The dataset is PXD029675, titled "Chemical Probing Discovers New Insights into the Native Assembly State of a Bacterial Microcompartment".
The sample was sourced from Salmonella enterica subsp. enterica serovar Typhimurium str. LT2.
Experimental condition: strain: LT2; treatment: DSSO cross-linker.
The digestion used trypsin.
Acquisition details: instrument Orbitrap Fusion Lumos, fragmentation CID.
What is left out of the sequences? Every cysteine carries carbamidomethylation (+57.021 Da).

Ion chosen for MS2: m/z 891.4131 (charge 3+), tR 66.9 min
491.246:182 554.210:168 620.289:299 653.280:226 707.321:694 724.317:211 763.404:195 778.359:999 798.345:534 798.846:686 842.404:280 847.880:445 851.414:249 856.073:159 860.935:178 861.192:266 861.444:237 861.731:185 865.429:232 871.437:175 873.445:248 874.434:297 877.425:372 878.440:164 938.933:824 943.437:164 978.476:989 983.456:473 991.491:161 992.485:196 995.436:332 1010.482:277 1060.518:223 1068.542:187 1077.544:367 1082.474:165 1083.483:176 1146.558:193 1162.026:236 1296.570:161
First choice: CYMVVAGDVSDVNNAVTVASESAGEK (confidence 0.99)
Observed mass: 2671.217 Da; Stretches of unproven order: C1-V4, G7-V9, D11-V12, N13-A15, S22-K26
Fragment ions:
491.246 182 y5
554.210 168 b4
620.289 299 y6
653.280 226 b5
707.321 694 y7
724.317 211 b6
763.404 195 none
778.359 999 y8
798.345 534 none
798.846 686 none
842.404 280 none
847.880 445 none
851.414 249 none
856.073 159 none
860.935 178 none
861.192 266 none
861.444 237 none
861.731 185 none
865.429 232 none
871.437 175 none
873.445 248 none
874.434 297 none
877.425 372 y9
878.440 164 none
938.933 824 none
943.437 164 none
978.476 989 y10
983.456 473 none
991.491 161 none
992.485 196 none
995.436 332 b9
1010.482 277 y21(2+)
1060.518 223 y11-17
1068.542 187 none
1077.544 367 y11
1082.474 165 b10
1083.483 176 b10 13C
1146.558 193 none
1162.026 236 none
1296.570 161 b12